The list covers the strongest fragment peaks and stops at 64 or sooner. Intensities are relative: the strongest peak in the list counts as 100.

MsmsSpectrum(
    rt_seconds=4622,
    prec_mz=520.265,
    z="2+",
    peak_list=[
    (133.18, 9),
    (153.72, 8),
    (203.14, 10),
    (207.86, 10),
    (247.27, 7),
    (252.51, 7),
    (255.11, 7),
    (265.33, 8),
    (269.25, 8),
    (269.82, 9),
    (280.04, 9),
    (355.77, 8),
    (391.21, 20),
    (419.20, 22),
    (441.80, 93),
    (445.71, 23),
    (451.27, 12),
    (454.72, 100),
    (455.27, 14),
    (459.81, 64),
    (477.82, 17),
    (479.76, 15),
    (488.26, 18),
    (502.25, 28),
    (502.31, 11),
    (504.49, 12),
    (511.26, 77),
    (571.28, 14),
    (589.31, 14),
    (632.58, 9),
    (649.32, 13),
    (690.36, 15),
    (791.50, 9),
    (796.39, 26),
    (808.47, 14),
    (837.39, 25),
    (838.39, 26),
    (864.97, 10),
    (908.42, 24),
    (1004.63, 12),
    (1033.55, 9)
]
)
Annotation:
203.14 y(2)
649.32 y(6)
796.39 y(7)
391.21 b(3)
488.26 b(4)
589.31 b(5)
690.36 b(6)
837.39 b(7)
419.20 b(7)++
908.42 b(8)
454.72 b(8)++
445.71 b(8)-H2O++
511.26 p-H2O++
838.39 b(7) iso1
Hits:
- SRFPTTM[Oxidation]AL | near certain
Mods: oxidation on M7; Calculated mass: 1038.5168 Da; Bonds covered: 7 of 8; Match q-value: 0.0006; Taxon: Homo sapiens; Stretches of unproven order: S1-R2

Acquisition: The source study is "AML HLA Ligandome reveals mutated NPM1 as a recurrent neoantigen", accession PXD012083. The sample was obtained from Homo sapiens. Sample conditions: material: peripheral blood mononuclear cells; clinical group: acute myeloid leukemia; extract: HLA-bound peptides (immunoprecipitation). Prep note: protease digestion skipped. Fragment ions were generated by CID.